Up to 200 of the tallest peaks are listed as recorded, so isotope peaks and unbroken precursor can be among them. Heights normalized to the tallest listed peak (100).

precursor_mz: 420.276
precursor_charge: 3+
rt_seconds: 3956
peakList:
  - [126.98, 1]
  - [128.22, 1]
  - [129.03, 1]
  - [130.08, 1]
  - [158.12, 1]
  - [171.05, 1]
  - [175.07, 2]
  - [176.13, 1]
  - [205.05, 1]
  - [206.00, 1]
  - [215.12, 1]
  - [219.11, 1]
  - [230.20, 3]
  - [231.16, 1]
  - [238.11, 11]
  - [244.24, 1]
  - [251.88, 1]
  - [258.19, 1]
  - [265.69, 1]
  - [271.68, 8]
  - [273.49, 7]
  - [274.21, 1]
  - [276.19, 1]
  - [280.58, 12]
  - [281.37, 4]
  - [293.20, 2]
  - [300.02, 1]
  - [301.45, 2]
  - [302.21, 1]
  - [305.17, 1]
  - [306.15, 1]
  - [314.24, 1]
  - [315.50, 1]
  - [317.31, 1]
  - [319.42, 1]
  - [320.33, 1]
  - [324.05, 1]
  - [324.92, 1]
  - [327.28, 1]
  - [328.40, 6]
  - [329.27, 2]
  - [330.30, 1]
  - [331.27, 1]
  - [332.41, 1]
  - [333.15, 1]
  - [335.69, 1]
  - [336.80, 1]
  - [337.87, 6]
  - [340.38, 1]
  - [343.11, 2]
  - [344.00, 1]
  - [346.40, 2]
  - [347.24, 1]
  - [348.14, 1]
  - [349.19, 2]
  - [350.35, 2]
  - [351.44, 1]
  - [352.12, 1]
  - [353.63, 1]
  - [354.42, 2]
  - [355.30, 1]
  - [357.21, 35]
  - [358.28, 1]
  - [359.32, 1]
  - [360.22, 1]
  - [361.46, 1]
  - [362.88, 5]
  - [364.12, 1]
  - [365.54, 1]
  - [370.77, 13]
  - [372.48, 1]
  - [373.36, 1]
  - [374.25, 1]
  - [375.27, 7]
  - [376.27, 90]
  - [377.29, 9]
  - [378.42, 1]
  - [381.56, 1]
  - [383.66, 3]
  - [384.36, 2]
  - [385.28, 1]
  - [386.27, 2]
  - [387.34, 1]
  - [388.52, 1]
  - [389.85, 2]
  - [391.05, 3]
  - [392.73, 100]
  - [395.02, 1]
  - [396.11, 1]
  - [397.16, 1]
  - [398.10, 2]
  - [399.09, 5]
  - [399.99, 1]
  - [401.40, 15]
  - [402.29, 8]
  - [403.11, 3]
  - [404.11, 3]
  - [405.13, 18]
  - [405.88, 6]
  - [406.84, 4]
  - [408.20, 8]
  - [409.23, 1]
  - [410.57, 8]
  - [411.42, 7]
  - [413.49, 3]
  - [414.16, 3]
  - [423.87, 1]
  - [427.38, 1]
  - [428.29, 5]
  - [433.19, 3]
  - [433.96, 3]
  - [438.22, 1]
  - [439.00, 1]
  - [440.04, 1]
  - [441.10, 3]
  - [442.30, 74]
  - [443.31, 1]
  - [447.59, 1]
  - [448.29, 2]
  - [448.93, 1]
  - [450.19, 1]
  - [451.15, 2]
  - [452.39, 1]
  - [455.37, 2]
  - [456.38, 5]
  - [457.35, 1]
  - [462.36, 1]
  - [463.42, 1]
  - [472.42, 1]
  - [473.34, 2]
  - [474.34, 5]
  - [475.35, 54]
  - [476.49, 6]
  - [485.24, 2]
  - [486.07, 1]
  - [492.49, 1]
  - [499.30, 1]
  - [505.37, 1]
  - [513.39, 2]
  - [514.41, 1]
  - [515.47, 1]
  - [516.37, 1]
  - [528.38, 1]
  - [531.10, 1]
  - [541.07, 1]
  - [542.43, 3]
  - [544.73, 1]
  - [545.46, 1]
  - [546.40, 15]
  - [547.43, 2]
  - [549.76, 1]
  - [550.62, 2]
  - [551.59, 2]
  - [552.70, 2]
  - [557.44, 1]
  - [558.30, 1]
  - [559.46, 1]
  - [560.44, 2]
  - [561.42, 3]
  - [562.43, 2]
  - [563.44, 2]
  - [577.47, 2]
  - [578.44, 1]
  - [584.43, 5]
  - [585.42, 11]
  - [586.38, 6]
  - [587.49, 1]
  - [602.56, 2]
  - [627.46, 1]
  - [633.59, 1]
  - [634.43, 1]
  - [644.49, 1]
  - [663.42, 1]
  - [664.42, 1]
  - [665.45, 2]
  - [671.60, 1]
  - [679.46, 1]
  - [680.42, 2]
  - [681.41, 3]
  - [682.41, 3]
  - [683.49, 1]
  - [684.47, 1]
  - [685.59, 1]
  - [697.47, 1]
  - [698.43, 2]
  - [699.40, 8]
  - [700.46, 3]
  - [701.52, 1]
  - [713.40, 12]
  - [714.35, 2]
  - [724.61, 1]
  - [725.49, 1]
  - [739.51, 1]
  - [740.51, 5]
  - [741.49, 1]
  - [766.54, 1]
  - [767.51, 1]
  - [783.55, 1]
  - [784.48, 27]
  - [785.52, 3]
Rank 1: (tmt)-IIEQAVK(tmt) - 99%
Backbone bonds with an ion: 5 of 6; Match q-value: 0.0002; Organism: Synechococcus elongatus; Measured neutral mass: 1257.806 Da; Stretches of unproven order: I1-I2
Peaks accounted for: 376.27: y1 +K(tmt), 475.35: y2 +V, 238.11: y2++, 546.40: y3 +A, 337.87: y4++ +Q, 456.38: b2 +(tmt)-II, 585.42: b3 +E, 713.40: b4 +Q, 357.21: b4++, 784.48: b5 +A, 392.73: b5++, 442.30: b6++ +V, 377.29: y1 13C, 457.35: b2 13C, 476.49: y2 13C, 547.43: y3 13C, 714.35: b4 13C

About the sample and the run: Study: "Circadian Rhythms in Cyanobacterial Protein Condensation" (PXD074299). The sample was obtained from Synechococcus elongatus PCC 7942 = FACHB-805. The sample: strain: PCC 7942; time: dusk; extract: insoluble pellet fraction. Proteolytic enzyme: trypsin. Fragmentation was carried out by CID, with Orbitrap Fusion Lumos as the instrument. Fragment tolerance: 0.5 m/z.